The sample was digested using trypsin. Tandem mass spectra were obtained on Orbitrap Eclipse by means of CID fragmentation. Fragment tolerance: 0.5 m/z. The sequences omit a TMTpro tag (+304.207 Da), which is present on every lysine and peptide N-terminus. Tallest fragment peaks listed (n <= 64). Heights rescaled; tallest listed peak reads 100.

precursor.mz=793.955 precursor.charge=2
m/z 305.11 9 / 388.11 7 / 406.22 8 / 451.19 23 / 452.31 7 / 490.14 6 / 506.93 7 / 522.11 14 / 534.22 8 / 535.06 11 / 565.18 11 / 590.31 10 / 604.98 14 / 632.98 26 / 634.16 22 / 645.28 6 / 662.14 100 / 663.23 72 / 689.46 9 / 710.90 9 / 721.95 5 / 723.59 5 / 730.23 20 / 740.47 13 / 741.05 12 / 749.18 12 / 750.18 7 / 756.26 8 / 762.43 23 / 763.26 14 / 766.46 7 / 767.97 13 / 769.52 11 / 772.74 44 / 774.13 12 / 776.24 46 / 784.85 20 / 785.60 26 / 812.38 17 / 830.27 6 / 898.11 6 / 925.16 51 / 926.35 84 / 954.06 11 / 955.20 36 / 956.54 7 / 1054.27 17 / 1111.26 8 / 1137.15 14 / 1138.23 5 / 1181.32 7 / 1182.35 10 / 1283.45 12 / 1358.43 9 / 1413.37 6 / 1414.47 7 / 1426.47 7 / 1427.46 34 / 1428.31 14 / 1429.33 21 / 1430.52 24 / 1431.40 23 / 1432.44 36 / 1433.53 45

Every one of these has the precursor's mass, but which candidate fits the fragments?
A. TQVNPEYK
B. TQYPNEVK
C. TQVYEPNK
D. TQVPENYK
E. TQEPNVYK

Answer: C, TQVYEPNK. Matched b and y ions by option: 6 for A, 4 for B, 9 for C, 7 for D and 5 for E.

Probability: 95%
Assignments:
451.19 y1
565.18 y2
662.14 y3
954.06 y5
1181.32 y7
406.22 b1
534.22 b2
632.98 b3
925.16 b5
645.28 y3-17
774.13 y4-17
604.98 a3
784.85 prec-18(2+)
452.31 y1 iso1